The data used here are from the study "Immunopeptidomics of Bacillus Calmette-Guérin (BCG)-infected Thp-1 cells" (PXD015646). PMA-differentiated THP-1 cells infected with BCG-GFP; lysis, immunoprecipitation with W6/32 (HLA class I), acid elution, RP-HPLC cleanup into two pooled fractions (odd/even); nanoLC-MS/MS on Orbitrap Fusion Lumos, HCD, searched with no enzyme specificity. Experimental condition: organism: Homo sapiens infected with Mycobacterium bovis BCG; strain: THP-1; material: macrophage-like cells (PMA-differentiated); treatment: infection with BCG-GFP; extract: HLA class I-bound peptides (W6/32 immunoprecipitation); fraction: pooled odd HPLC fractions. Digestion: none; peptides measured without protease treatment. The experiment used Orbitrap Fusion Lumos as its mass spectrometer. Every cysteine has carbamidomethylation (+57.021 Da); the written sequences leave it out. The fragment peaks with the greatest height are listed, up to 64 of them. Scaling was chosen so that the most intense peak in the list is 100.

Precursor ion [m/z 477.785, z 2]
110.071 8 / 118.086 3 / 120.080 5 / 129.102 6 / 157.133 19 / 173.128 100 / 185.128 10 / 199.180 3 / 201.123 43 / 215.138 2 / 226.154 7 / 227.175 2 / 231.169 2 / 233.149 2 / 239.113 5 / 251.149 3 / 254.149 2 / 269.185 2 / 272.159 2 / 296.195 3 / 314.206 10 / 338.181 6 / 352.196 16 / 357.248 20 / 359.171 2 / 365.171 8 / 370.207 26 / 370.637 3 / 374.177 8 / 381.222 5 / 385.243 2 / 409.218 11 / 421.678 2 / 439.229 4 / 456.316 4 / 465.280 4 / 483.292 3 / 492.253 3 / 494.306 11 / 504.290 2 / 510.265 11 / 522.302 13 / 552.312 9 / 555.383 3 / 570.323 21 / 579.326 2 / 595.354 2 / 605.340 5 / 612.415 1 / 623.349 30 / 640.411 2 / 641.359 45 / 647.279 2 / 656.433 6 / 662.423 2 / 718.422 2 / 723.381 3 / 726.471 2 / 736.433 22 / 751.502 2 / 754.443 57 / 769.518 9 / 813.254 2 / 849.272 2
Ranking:
- SLLASLHTL: 99%
Chemical formula: C43H75N11O13
Matched intensity: 77%
Cleavages seen: 6 of 8
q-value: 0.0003
Observed mass: 953.555 Da
Residues the ladder does not order: S1-L2, T8-L9
Peak annotations: 173.128 (a2) | 754.443 (y7) | 641.359 (y6) | 201.123 (b2) | 623.349 (y6-18) | 370.207 (y3) | 736.433 (y7-18) | 570.323 (y5) | 357.248 (a4) | 157.133 (internal LA-28) | 352.196 (y3-18) | 409.218 (internal ASLH) | 185.128 (internal LA) | 314.206 (b3) | 552.312 (y5-18) | 110.071 (imm(H)) | 338.181 (internal SLH) | 239.113 (internal HT) | 439.229 (internal SLHT) | 465.280 (y4-18) | 251.149 (internal LH) | 199.180 (internal LL-28) | 296.195 (b3-18) | 483.292 (y4) | 272.159 (internal LAS) | 215.138 (y2-18) | 233.149 (y2) | 385.243 (b4) | 227.175 (internal LL) | 254.149 (internal LAS-18)